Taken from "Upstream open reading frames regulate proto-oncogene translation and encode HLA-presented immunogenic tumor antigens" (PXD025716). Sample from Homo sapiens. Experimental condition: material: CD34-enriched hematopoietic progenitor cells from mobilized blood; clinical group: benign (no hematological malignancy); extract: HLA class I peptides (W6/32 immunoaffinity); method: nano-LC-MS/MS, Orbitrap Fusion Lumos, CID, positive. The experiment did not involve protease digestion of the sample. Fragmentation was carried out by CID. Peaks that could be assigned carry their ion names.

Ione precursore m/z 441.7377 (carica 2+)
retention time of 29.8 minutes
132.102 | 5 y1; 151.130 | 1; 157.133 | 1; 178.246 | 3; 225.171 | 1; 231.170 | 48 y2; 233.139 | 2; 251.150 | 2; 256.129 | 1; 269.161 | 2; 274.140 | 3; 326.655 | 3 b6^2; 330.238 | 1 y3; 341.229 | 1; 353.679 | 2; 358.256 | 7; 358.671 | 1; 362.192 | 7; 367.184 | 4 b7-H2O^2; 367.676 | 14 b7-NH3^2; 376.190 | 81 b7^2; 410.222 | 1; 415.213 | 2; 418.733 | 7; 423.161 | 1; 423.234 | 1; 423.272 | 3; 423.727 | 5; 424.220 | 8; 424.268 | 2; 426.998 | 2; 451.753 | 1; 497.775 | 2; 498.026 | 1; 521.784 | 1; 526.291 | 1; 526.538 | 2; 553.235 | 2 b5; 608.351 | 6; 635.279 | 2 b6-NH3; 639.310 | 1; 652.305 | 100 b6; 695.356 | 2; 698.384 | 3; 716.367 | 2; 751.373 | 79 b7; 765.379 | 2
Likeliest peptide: THDQAVVL, good
Theoretical neutral mass: 881.4607 Da | Error: +0.2 ppm | Share of listed intensity explained: 79% | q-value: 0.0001 | Residues whose order the peaks leave open: T1-A5